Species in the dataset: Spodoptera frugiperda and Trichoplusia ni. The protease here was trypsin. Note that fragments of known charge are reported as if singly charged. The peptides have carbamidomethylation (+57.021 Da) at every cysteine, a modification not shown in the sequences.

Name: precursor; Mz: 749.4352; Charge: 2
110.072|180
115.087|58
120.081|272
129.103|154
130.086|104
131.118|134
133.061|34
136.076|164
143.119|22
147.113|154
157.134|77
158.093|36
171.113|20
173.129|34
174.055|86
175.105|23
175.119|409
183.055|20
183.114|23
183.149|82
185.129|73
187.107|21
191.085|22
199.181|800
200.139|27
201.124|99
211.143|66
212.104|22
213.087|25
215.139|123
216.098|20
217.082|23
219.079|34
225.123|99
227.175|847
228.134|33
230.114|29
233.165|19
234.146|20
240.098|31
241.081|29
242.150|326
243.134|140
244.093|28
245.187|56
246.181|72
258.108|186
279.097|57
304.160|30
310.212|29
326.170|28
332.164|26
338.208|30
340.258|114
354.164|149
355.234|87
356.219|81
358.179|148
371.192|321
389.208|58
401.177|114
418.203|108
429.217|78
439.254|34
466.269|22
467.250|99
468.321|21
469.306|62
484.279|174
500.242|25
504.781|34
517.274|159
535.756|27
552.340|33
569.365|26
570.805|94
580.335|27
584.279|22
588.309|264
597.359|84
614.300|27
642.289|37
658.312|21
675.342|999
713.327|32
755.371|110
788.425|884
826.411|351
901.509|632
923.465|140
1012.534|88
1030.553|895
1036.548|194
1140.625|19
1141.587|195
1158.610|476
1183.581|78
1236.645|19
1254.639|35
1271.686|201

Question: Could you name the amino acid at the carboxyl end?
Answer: The residue is arginine (R).

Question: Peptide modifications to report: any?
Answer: The answer is no.

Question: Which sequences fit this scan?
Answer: LLLQELLSAVNER [0.99]

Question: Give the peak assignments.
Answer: 143.119 internal-AV-CO | 158.093 y1-NH3 | 171.113 internal-AV | 173.129 internal-LS-CO | 175.119 y1 | 183.114 internal-LS-H2O | 199.181 a2 | 201.124 internal-LS | 215.139 internal-EL-CO | 216.098 internal-NE-CO | 225.123 internal-EL-H2O | 227.175 b2 | 230.114 internal-QE-CO | 240.098 internal-QE-H2O | 242.150 internal-LQ | 243.134 internal-EL | 244.093 internal-NE | 258.108 internal-QE | 304.160 y2 | 338.208 internal-ELL-H2O | 340.258 b3 | 355.234 internal-LLQ | 356.219 internal-ELL | 371.192 internal-LQE | 401.177 y3-NH3 | 418.203 y3 | 468.321 b4 | 484.279 internal-LLQE | 500.242 y4-NH3 | 517.274 y4 | 569.365 a5 | 570.805 y10-H2O^2 | 580.335 b5-NH3 | 588.309 y5 | 597.359 b5 | 658.312 y6-NH3 | 675.342 y6 | 788.425 y7 | 901.509 y8 | 1012.534 y9-H2O | 1030.553 y9 | 1141.587 y10-NH3 | 1158.610 y10 | 1271.686 y11

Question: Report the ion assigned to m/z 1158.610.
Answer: m/z 1158.610 represents y10, namely the last 10 residues (QELLSAVNER), charge 1+.

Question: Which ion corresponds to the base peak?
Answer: The peak at m/z 675.342 comes from y6, that is, the last 6 residues (SAVNER), charge 1+.

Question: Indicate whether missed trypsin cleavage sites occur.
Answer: No.

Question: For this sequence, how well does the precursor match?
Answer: The calculated m/z equals 749.4354; accordingly, the error equals -0.3 ppm.